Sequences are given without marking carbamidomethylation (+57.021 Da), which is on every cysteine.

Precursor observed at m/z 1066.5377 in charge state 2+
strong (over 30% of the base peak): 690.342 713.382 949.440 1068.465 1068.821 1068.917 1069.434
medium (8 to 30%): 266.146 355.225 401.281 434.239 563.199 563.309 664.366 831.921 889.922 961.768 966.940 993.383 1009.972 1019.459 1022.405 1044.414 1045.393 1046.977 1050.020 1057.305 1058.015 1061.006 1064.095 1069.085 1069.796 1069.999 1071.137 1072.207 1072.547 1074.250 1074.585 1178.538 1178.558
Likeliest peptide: LLQDKDQLTQQMQQGTTR (probable, 90%)
Modifications: none
Monoisotopic mass: 2131.0692 Da
Matched intensity: 24%
Bond coverage: 6 of 17
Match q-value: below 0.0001
Peaks accounted for:
mz,ion
690.342,y6
713.382,b6
949.440,y8
1058.015,precursor-NH3++
434.239,y4
1178.558,y10
831.921,y14++

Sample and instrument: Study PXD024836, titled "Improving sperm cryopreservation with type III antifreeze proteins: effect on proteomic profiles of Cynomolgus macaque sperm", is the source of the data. Conditions of this sample: organism: Macaca fascicularis; material: sperm. Proteolytic enzyme: trypsin. Spectra from timsTOF Pro.